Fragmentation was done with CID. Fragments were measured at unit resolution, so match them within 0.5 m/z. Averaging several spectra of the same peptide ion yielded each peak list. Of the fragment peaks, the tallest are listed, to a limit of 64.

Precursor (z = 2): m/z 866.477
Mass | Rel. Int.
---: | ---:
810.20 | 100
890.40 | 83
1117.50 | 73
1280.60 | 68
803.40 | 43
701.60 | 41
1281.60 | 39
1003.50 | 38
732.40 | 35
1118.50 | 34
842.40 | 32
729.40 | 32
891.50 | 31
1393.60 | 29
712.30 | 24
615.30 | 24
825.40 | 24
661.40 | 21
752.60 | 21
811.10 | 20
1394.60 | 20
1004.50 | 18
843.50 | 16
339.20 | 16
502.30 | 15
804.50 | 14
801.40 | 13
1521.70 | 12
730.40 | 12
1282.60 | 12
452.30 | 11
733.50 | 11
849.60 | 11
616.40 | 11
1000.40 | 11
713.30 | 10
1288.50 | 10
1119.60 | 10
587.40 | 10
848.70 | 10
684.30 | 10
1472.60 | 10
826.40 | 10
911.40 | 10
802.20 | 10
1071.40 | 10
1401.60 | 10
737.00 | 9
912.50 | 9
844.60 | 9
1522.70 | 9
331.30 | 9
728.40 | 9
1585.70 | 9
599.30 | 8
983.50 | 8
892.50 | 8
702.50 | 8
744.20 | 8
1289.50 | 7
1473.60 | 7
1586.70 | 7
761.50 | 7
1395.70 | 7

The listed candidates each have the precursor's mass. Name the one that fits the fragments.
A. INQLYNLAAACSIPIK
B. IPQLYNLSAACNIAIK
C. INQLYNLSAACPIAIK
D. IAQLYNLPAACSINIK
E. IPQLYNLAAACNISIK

The answer is B, IPQLYNLSAACNIAIK. Ion matches (b and y): 5 for A, 24 for B, 7 for C, 3 for D and 16 for E.

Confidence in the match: confident
Fragment ions:
331.30	y3
339.20	b3
452.30	b4
502.30	y10++
587.40	a5
615.30	b5
616.40	b5 iso1
661.40	y6
712.30	b6-NH3
713.30	b6-NH3 iso1
729.40	b6
730.40	b6 iso1
732.40	y7
733.50	y7 iso1
761.50	y14++
803.40	y8
804.50	y8 iso1
810.20	y15++
825.40	b7-NH3
826.40	b7-NH3 iso1
842.40	b7
843.50	b7 iso1
890.40	y9
891.50	y9 iso1
911.40	b8-H2O
983.50	b9-NH3
1000.40	b9
1003.50	y10
1004.50	y10 iso1
1071.40	b10
1117.50	y11
1118.50	y11 iso1
1280.60	y12
1281.60	y12 iso1
1288.50	b12
1289.50	b12 iso1
1393.60	y13
1394.60	y13 iso1
1401.60	b13
1472.60	b14
1473.60	b14 iso1
1521.70	y14
1522.70	y14 iso1
1585.70	b15
1586.70	b15 iso1